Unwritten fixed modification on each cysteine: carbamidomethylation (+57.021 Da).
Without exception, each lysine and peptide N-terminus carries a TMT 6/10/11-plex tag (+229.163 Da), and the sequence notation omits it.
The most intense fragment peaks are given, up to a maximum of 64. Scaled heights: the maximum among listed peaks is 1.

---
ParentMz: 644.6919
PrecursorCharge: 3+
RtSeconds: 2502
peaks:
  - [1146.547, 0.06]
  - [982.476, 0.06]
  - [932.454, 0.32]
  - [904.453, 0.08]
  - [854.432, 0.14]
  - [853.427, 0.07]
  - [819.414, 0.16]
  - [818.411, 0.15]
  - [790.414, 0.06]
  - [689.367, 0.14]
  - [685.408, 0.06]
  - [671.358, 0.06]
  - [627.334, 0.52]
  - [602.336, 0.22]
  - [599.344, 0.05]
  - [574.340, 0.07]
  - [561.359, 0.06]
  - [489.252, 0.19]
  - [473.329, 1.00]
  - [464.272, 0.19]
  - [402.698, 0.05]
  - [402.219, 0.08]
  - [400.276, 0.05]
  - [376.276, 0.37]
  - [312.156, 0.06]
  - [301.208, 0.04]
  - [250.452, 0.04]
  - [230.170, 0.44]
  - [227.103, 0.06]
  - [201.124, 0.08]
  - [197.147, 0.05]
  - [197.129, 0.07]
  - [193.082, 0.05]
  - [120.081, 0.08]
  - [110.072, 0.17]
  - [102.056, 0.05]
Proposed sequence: GDSLSENVDLTVPK (very high)
Molecular formula: C78[13C]8H144N18[15N]2O29
Calculated monoisotopic mass: 1931.0617 Da
Precursor mass error: -4.1 ppm
Neutral mass: 1931.054 Da
Fragment ions:
473.329	y2
230.170	cleaved tag
376.276	y1
932.454	b7
602.336	b4
489.252	b3
818.411	b6
689.367	b5
402.219	b2
201.124	internal SL
904.453	a7
574.340	a4
197.129	internal VP
1146.547	b9
790.414	a6
671.358	b5-H2O
102.056	imm E

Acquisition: The biological source of the sample is Danio rerio. Zebrafish were exposed for 21 days to the aromatase inhibitor fadrozole at 0, 0.1, 1 and 10 µg/L in a fish short-term reproduction assay to link aromatase inhibition with reproductive effects. Liver and gonad proteomes of each sex were quantified by TMT-6plex, with the dose groups and replicates pooled into one multiplexed run per tissue. For digestion, trypsin was used. Acquisition was done on Q Exactive.